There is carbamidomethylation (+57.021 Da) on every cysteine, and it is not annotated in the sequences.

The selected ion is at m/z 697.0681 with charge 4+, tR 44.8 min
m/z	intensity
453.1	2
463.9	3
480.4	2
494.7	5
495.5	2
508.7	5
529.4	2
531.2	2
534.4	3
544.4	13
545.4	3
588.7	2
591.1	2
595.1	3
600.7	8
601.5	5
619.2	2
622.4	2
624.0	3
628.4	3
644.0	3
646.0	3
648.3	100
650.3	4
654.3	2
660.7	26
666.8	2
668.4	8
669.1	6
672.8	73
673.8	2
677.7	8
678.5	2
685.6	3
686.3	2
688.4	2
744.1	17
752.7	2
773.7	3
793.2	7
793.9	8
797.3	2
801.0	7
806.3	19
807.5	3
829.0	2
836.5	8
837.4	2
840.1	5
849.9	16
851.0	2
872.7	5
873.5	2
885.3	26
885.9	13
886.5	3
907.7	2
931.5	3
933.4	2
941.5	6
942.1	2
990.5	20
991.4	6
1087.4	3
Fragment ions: 885.3 (y14++) | 660.7 (y16+++ +PL) | 806.3 (b8+) | 544.4 (b11++ or y8++) | 744.1 (y11++ or y12-H3PO4++) | 849.9 (y13++ or b16++) | 990.5 (y16++ or y7+) | 672.8 (prec-H3PO4++++) | 807.5 (b8+ iso1)
Suggested sequence: VAAGHELQPLAIVDQRPS[+79.9663]S[+79.9663]RASS[+79.9663]R (confidence 35%) or VAAGHELQPLAIVDQRPS[+79.9663]S[+79.9663]RAS[+79.9663]SR (confidence 35%) or VAAGHELQPLAIVDQRPS[+79.9663]SRAS[+79.9663]S[+79.9663]R (confidence 10%) or VAAGHELQPLAIVDQRPSS[+79.9663]RAS[+79.9663]S[+79.9663]R (confidence 10%)
Species: Mus musculus
Observed mass: 2784.243 Da

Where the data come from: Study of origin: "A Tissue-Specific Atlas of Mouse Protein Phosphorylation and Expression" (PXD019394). Organism: Mus musculus. The proteins underwent trypsin digestion. Spectra from LTQ Orbitrap, fragmentation method CID. Low-resolution MS/MS; allow 0.5 m/z on fragment masses.